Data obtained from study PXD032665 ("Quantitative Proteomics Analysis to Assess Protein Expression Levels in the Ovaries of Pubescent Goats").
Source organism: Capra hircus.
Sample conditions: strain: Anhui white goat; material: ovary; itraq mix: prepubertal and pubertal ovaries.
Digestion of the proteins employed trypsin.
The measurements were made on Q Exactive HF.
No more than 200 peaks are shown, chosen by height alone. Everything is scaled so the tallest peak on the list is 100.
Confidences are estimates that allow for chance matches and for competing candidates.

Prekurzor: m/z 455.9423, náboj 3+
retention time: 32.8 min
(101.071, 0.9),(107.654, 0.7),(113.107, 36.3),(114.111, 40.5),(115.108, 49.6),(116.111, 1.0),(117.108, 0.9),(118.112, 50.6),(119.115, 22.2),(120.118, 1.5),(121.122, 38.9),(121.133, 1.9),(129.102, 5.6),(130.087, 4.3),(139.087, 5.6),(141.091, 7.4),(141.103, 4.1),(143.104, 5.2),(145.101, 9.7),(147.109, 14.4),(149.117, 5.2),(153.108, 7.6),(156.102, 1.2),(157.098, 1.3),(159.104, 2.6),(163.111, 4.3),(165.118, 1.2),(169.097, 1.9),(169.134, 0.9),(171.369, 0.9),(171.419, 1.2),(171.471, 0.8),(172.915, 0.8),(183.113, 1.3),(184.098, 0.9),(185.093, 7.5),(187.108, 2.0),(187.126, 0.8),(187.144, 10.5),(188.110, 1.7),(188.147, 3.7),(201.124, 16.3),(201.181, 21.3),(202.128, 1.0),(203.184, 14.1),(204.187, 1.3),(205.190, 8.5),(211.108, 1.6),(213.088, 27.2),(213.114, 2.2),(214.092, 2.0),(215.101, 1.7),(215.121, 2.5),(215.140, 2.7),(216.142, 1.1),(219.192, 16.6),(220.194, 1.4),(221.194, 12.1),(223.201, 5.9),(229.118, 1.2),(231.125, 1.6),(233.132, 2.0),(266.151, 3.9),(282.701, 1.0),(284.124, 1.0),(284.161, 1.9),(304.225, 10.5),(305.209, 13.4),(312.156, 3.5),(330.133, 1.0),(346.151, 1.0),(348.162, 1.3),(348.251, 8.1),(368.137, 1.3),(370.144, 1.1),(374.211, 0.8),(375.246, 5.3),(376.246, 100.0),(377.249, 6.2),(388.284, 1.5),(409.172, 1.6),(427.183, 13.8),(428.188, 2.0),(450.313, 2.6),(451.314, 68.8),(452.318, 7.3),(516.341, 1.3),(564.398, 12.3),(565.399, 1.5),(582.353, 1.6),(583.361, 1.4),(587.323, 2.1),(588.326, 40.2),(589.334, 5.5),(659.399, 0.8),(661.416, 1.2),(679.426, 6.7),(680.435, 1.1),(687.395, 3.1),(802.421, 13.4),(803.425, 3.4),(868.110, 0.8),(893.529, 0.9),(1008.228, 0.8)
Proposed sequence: [iTRAQ8plex]-APDVDIK[iTRAQ8plex]
Reliability: 0.45
Alternative assignments: [iTRAQ8plex]-APDVDLK[iTRAQ8plex] (0.45)
Mass alone cannot separate the I and L versions.
Measured neutral mass: 1364.805 Da
Fragment annotation, assuming the first: 113.107 (reporter) | 114.111 (reporter) | 115.108 (reporter) | 116.111 (reporter) | 117.108 (reporter) | 118.112 (reporter) | 119.115 (reporter) | 120.118 (reporter) | 121.122 (reporter) | 185.093 (internal PD-CO) | 187.108 (internal DV-CO) | 201.124 (internal DI-CO) | 202.128 (internal DI-CO iso1) | 213.088 (internal PD) | 214.092 (internal PD iso1) | 215.101 (internal DV) | 229.118 (internal DI) | 282.701 (y2^2) | 305.209 (intact tag) | 312.156 (internal PDV) | 348.251 (a1) | 376.246 (b1) | 377.249 (b1 iso1) | 451.314 (y1) | 452.318 (y1 iso1) | 564.398 (y2) | 565.399 (y2 iso1) | 588.326 (b3) | 589.334 (b3 iso1) | 659.399 (a4) | 661.416 (y3-H2O) | 679.426 (y3) | 680.435 (y3 iso1) | 687.395 (b4) | 802.421 (b5) | 803.425 (b5 iso1) | 893.529 (y5)